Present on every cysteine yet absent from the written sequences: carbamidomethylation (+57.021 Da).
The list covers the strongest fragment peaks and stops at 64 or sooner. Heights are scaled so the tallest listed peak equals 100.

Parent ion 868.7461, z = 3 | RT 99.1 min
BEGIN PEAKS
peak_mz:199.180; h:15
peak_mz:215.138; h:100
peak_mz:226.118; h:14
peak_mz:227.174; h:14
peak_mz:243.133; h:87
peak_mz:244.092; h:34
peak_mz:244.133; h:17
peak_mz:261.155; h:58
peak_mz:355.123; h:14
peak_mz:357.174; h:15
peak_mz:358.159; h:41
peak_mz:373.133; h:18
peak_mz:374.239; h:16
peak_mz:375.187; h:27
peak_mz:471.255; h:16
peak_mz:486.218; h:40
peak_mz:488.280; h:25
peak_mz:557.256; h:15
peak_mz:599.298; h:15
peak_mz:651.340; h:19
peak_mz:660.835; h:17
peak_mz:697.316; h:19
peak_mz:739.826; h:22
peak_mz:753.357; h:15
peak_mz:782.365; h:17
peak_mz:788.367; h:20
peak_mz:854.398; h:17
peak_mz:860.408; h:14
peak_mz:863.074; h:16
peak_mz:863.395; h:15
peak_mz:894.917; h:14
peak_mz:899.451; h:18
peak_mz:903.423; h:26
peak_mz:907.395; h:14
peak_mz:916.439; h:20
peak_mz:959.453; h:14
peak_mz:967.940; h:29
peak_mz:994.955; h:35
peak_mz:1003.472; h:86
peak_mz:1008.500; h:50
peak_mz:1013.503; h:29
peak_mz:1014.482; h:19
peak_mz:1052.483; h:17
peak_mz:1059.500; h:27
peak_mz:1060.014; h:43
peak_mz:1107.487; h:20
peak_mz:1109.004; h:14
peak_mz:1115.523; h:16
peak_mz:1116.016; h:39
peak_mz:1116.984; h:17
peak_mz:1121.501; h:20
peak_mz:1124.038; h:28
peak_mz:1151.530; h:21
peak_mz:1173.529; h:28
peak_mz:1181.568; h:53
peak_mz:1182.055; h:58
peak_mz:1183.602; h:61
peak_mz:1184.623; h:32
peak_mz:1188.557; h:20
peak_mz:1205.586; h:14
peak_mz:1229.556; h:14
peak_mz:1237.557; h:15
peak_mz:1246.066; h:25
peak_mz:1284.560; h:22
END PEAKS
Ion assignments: a2 at 215.14, b2 at 243.13, internal-DQ at 244.09, y2-NH3 at 244.13, y2 at 261.16, internal-EDQ-H2O at 355.12, internal-DQL at 357.17, b3 at 358.16, internal-EDQ at 373.13, y3 at 374.24, y4-NH3 at 471.26, b4 at 486.22, y4 at 488.28, b5 at 599.30, y5 at 651.34, y11(2+) at 660.84, b13(2+) at 739.83, p-NH3(3+) at 863.07, b16-H2O(2+) at 894.92, y7 at 899.45, y16-NH3(2+) at 959.45, y16(2+) at 967.94, y17-NH3(2+) at 994.96, y17(2+) at 1003.47, y8 at 1013.50, y18(2+) at 1060.01, b19-NH3(2+) at 1107.49, y19-NH3(2+) at 1115.52, b19(2+) at 1116.02, b10 at 1121.50, y19(2+) at 1124.04, y20(2+) at 1181.57, y10 at 1183.60, b21(2+) at 1229.56, y21-NH3(2+) at 1237.56, y21(2+) at 1246.07, b11 at 1284.56
Best hit: IEDQLAETAQYHGINTFYNLNK + a sodium ion in place of a proton (+21.982 Da) (site open) 0.90
From protein: Enolase (eno, A0ABN3ZFQ3); Position in protein: 409-430; Measured neutral mass: 2603.216 Da

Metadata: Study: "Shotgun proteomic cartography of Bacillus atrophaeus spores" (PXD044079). The biological material was derived from Bacillus atrophaeus ATCC 9372. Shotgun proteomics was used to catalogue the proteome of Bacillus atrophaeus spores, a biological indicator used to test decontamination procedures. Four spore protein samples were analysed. Conditions of this sample: strain: ATCC 9372; material: spores; extract: SDS-PAGE single band, trypsin digest. Enzymatic digestion was performed using trypsin. Acquisition instrument: Q Exactive HF.